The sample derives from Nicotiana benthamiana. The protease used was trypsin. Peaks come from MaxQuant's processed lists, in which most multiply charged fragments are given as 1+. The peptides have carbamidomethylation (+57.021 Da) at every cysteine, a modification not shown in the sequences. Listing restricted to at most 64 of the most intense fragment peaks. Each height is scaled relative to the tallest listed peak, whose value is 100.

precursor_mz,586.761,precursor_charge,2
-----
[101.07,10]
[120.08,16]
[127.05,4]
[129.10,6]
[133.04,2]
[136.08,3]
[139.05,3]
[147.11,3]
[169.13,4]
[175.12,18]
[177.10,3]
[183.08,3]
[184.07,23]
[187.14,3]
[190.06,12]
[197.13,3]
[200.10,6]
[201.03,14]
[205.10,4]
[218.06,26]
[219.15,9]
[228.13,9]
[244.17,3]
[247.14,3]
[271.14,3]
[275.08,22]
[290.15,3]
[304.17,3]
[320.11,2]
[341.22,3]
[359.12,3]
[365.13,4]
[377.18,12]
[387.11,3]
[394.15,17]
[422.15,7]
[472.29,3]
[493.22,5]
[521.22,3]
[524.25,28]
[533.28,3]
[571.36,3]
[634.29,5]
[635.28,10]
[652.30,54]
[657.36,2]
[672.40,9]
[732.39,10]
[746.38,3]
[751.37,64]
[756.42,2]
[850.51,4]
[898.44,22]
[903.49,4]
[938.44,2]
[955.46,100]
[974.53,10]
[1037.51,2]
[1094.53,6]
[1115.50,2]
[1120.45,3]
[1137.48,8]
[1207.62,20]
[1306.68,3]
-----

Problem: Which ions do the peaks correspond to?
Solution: 175.12 y(1) +R; 290.15 y(2) +D; 377.18 y(3) +S; 524.25 y(4) +F; 652.30 y(5) +Q; 751.37 y(6) +V; 898.44 y(7) +F; 955.46 y(8) +G; 1115.50 y(9) +C; 218.06 b(2) +GC; 275.08 b(3) +G; 422.15 b(4) +F; 521.22 b(5) +V; 634.29 y(5)-H2O; 635.28 y(5)-NH3; 938.44 y(8)-NH3; 190.06 a(2); 394.15 a(4); 493.22 a(5); 177.10 internal-GF-CO; 205.10 internal-GF; 219.15 internal-FV-CO; 228.13 internal-VQ; 247.14 internal-FV; 304.17 internal-GFV; 365.13 internal-CGF; 101.07 immonium Q; 120.08 immonium F; 133.04 immonium C(cam)

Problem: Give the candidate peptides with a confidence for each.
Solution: GCGFVQFSDR (firm, 99%)